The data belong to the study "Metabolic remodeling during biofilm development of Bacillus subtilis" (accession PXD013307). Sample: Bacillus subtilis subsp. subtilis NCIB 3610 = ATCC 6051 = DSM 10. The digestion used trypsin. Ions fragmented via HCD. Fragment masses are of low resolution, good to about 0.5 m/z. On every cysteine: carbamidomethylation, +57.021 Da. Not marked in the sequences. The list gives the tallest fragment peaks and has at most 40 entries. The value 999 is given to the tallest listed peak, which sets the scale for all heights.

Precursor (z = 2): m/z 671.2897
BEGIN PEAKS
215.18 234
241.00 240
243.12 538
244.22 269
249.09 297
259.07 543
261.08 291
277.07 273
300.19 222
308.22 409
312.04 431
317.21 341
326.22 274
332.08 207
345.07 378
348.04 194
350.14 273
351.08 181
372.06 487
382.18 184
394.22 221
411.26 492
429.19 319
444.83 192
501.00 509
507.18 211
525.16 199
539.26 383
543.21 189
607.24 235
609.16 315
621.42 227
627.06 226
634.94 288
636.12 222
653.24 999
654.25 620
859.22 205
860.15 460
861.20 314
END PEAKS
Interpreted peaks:
a2: 249.09
b2-H2O: 259.07
b2: 277.07
y3: 345.07
a3: 350.14
b5: 621.42
ID: M[Oxidation]ETNEQTM[Oxidation]PTK [fairly confident, 90%]
Modifications: oxidation on M1 and oxidation on M8
Molecular formula: C52H88N14O23S2
Error: +4.5 ppm
Backbone bonds with an ion: 3 of 10
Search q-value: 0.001
From protein: Valine--tRNA ligase (valS, Q05873)
Species: Bacillus subtilis
Neutral mass: 1340.565 Da
Residues the ladder does not order: M1-E2, T3-E5, Q6-M8, P9-K11